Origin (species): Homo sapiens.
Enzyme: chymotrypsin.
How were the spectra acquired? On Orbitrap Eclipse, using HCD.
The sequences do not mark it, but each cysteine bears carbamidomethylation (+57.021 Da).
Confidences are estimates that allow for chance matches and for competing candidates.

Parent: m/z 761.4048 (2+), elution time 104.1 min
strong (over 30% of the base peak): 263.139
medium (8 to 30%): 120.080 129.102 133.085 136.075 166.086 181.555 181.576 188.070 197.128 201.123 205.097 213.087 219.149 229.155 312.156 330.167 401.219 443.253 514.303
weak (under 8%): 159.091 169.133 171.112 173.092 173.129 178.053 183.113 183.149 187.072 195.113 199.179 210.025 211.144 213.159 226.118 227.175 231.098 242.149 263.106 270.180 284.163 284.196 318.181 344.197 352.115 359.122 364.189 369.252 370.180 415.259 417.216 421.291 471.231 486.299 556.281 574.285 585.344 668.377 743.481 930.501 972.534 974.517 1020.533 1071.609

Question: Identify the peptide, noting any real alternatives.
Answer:
  ETVIMPVFGIATPF | very strong, 99%

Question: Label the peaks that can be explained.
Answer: 263.14 = y2; 120.08 = immonium F; 312.16 = b3-H2O; 401.22 = int PVFG; 330.17 = b3; 514.30 = int PVFGI; 166.09 = y1; 213.09 = b2-H2O; 443.25 = b4; 364.19 = y3; 585.34 = int PVFGIA; 556.28 = b5-H2O; 344.20 = int PVF; 930.50 = y9-H2O; 974.52 = b9; 318.18 = int FGI; 242.15 = int GIA; 574.29 = b5; 415.26 = a4; 417.22 = y4-H2O; 231.10 = b2

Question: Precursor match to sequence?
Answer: The calculated m/z equals 761.4047; accordingly, the error equals +0.1 ppm.

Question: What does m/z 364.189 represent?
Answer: The ion y3 gives the peak at m/z 364.189; it corresponds to the last 3 residues (TPF), charge 1+.

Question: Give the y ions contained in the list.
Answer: y1, y2 and y3.